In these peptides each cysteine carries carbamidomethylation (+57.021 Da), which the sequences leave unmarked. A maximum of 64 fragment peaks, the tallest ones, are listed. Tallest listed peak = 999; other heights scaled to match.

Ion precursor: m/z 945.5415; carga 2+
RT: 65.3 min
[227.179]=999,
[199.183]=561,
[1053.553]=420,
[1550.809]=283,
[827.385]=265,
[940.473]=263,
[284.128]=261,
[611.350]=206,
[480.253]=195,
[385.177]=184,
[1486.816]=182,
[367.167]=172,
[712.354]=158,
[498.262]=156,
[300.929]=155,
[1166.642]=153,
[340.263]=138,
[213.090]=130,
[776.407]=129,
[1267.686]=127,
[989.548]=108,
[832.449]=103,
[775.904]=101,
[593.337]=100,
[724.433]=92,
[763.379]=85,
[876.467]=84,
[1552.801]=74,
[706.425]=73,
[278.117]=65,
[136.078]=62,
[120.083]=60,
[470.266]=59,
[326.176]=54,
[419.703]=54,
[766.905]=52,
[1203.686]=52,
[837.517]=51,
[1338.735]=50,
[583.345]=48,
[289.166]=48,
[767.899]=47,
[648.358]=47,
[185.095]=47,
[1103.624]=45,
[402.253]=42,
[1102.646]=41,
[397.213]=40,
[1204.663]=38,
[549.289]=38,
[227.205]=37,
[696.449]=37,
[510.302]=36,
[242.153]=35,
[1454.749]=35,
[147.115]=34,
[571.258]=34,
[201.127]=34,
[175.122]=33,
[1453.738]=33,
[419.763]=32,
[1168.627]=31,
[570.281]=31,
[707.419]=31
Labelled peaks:
175.122 → y1
289.166 → y2
402.253 → y3
549.289 → y4
712.354 → y5
827.385 → y6
940.473 → y7
1053.553 → y8
1166.642 → y9
1267.686 → y10
1338.735 → y11
1453.738 → y12
1550.809 → y13
775.904 → y13 2+
832.449 → y14 2+
227.179 → b2
340.263 → b3
724.433 → b7
837.517 → b8
648.358 → y5-CH4SO
763.379 → y6-CH4SO
876.467 → y7-CH4SO
989.548 → y8-CH4SO
1102.646 → y9-CH4SO
1203.686 → y10-CH4SO
1486.816 → y13-CH4SO
766.905 → y13-H2O 2+
706.425 → b7-H2O
199.183 → a2
185.095 → int(PD-CO)
213.090 → int(PD)
284.128 → int(PDA)
326.176 → int(LPD)
385.177 → int(PDAT)
397.213 → int(LPDA)
498.262 → int(PDATI)
611.350 → int(PDATIL)
136.078 → immonium Y
776.407 → y13 2+ iso1
1454.749 → y12 iso1
First choice: IILPDATILLDYM[Oxidation]LNR (prob. 99%)
Modified residues: oxidation on M13
Molecular formula: C86H144N20O25S
Mass error: +18.6 ppm
Share of listed intensity explained: 80%
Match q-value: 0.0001

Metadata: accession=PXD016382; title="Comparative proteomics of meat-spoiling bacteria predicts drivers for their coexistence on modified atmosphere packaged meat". Enzyme: trypsin. Acquired on Q Exactive HF-X with HCD.